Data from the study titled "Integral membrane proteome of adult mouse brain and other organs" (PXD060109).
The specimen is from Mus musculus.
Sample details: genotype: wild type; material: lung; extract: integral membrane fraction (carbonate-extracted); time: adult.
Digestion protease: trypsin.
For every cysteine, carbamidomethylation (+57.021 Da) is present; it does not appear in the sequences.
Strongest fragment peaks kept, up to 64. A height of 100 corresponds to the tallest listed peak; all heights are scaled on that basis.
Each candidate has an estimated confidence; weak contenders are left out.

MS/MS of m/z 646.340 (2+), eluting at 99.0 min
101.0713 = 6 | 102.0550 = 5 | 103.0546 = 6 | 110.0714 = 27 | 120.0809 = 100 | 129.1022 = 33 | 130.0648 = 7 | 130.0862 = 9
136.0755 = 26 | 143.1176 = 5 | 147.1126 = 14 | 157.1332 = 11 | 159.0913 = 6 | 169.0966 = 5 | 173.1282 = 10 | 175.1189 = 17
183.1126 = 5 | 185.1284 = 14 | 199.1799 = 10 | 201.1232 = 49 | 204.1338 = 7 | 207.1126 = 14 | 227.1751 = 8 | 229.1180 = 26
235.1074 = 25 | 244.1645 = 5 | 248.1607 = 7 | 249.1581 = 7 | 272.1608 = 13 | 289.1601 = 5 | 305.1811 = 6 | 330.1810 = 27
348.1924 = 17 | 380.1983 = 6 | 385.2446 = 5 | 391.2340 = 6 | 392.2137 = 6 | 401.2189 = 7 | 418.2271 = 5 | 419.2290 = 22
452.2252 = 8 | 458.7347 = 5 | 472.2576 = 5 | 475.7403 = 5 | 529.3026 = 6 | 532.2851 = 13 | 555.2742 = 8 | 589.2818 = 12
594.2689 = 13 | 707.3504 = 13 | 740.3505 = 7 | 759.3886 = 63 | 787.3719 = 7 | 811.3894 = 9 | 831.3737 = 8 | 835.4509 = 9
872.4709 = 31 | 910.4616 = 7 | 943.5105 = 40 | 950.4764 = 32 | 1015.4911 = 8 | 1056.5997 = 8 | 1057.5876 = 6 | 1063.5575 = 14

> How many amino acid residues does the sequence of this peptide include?
Residue count: 10.

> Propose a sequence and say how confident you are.
DLIDKICWTK
Reliability: 99%

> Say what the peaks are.
| m/z | ion |
|---|---|
| 129.1022 | y1-H2O |
| 130.0862 | y1-NH3 |
| 147.1126 | y1 |
| 159.0913 | imm W |
| 201.1232 | a2 |
| 229.1180 | b2 |
| 248.1607 | y2 |
| 418.2271 | y6 2+ |
| 475.7403 | y7 2+ |
| 532.2851 | y8 2+ |
| 594.2689 | y4 |
| 707.3504 | y5 |
| 835.4509 | y6 |
| 950.4764 | y7 |
| 1063.5575 | y8 |
Likely co-fragmented peptide: FSIAILGHYNR (2+, m/z 645.85): y1 175.1189, b2 235.1074, y2 289.1601, b3 348.1924, b4 419.2290, y3 452.2252, y4 589.2818, y6 759.3886, y7 872.4709, y8 943.5105, y9 1056.5997